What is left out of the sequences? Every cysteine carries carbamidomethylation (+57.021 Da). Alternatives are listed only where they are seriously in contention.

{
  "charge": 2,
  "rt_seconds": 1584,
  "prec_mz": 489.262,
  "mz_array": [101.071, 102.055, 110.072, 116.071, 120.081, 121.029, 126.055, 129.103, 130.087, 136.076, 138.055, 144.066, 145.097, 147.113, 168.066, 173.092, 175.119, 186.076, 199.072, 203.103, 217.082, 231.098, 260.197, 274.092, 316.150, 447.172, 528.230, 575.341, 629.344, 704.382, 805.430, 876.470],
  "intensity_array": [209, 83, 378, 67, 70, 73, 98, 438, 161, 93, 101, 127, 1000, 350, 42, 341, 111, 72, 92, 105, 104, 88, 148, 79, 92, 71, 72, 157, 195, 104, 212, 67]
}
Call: TATESEVLK
Match probability: 0.99
Modifications: none
Theoretical neutral mass: 976.5077 Da
Explained intensity: 67%
Bonds covered: 6 of 8
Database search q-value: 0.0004
Precursor neutral mass: 976.509 Da
Assignments: 102.055 imm E, 129.103 y1-H2O, 130.087 y1-NH3, 145.097 a2, 147.113 y1, 173.092 b2, 199.072 int(ES-H2O), 203.103 int(TE-CO), 217.082 int(ES), 231.098 int(TE), 260.197 y2, 316.150 int(SEV), 447.172 int(TESE), 575.341 y5, 704.382 y6, 805.430 y7, 876.470 y8

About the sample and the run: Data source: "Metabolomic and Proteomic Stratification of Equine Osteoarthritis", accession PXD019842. Sample species: Equus caballus. Recorded for this sample: material: synovial fluid; extract: ProteoMiner depleted. Peptides were generated by digestion with trypsin. Which instrument? Q Exactive.